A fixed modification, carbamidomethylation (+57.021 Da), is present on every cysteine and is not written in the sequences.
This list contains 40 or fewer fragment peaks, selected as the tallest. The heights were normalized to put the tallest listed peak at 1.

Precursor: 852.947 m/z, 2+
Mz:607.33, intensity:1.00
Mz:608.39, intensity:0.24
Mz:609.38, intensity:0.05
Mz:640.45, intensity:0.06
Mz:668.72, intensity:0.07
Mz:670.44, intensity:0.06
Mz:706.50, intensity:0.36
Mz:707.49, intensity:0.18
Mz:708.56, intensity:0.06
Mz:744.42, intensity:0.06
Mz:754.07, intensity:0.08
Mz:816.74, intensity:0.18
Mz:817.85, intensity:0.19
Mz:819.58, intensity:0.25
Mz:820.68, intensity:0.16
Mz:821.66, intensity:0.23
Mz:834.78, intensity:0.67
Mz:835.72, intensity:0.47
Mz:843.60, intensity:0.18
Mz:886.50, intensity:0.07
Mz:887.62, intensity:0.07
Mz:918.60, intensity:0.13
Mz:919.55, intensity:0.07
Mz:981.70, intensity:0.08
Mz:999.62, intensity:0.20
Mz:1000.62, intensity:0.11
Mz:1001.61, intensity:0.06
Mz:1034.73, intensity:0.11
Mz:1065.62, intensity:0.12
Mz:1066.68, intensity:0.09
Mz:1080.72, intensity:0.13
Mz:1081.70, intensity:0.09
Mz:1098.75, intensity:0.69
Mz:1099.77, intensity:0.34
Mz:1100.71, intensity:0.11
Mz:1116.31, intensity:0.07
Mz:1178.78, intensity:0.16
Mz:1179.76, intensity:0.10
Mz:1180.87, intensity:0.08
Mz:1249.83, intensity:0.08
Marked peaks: 607.33 (y5) | 608.39 (y5 13C) | 640.45 (b6) | 706.50 (y6) | 707.49 (y6 13C) | 754.07 (y13²⁺) | 819.58 (y7) | 820.68 (y7 13C) | 886.50 (b8) | 918.60 (y8) | 919.55 (y8 13C) | 981.70 (b9-H2O) | 999.62 (b9) | 1000.62 (b9 13C) | 1065.62 (y9) | 1066.68 (y9 13C) | 1080.72 (b10-H2O) | 1098.75 (b10) | 1099.77 (b10 13C) | 1178.78 (y10) | 1179.76 (y10 13C) | 1249.83 (y11)
Candidates: {"TPEQALM(ox)VLVPEAYK": "firm, 99%"}
PTMs: oxidation on M7
Molecular formula: C77H125N17O24S
Intensity explained: 63%
Cleavages seen: 8 of 14
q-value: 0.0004
Precursor neutral mass: 1703.879 Da

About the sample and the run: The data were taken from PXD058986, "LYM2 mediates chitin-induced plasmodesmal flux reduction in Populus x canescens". The sample is from Populus tremula x Populus alba. Experimental condition: strain: INRA 717-1B4; material: leaf; extract: chitin bead affinity pull-down, SDS-PAGE gel slice in-gel tryptic digest. Cleavage enzyme: trypsin. Measurements were performed with LTQ Orbitrap Velos as the instrument. Low-resolution MS/MS; allow 0.5 m/z on fragment masses.